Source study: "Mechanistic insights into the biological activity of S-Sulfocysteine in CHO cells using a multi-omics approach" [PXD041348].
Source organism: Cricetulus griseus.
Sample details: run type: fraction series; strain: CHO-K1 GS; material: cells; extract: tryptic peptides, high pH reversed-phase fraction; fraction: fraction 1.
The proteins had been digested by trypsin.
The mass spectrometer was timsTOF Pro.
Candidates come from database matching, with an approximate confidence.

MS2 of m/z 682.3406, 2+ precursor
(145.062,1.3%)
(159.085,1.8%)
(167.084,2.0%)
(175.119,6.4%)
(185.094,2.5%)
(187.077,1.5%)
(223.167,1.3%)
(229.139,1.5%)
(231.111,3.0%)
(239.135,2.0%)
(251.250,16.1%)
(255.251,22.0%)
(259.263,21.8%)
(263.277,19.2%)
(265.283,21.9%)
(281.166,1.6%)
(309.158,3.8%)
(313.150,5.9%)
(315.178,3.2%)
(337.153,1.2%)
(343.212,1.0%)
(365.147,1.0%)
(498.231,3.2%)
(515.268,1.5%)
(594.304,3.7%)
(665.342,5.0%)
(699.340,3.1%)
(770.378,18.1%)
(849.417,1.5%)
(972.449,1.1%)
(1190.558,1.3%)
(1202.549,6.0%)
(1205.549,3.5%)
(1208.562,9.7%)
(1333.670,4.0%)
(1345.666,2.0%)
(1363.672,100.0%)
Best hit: (+304.21)-SSDAPSPGGER
ID confidence: probable
Mass error: -2.5 ppm
Cleavages seen: 3 of 10
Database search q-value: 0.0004
Ion assignments: y1 (175.119), y5-NH3 (498.231), b3 (594.304), b4 (665.342), y7 (699.340), y8 (770.378), precursor (1363.672)